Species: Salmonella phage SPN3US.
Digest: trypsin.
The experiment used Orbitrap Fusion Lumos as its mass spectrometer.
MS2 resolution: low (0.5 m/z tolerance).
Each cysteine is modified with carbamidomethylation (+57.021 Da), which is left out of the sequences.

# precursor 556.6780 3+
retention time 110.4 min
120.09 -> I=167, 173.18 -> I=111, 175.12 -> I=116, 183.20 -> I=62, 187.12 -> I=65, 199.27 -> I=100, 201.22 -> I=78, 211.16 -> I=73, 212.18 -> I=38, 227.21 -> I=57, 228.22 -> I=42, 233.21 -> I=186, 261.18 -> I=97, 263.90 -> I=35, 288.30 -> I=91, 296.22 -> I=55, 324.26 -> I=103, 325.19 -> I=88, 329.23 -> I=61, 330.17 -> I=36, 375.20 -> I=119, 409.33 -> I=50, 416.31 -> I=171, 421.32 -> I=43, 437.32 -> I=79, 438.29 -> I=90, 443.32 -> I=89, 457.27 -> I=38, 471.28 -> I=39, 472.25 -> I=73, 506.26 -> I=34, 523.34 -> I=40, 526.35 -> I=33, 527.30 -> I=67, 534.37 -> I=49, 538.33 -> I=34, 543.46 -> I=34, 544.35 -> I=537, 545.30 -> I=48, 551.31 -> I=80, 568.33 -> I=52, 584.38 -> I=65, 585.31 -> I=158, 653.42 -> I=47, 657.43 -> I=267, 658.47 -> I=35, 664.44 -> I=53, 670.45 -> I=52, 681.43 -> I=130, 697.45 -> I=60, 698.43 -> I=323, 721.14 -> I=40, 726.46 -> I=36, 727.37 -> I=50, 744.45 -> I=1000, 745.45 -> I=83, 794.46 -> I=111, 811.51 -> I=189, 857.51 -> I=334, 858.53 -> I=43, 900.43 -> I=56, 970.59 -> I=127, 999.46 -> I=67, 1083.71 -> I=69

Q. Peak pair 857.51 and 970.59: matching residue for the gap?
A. The observed gap, 113.08, agrees with the residue mass of leucine or isoleucine (L/I), 113.08.

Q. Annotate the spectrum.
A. 175.12 [y1]; 288.30 [y2]; 416.31 [y3]; 544.35 [y4]; 657.43 [y5]; 329.23 [y5²⁺]; 744.45 [y6]; 857.51 [y7]; 970.59 [y8]; 1083.71 [y9]; 261.18 [b2]; 375.20 [b3]; 472.25 [b4]; 585.31 [b5]; 698.43 [b6]; 811.51 [b7]; 526.35 [y4-H2O]; 527.30 [y4-NH3]; 726.46 [y6-H2O]; 727.37 [y6-NH3]; 568.33 [b5-NH3]; 681.43 [b6-NH3]; 794.46 [b7-NH3]; 233.21 [a2]; 670.45 [a6]; 120.09 [F immonium]; 545.30 [y4 M+1]; 658.47 [y5 M+1]; 745.45 [y6 M+1]; 858.53 [y7 M+1]

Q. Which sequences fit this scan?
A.
* FLNPLLLISLQQIR, probability 0.99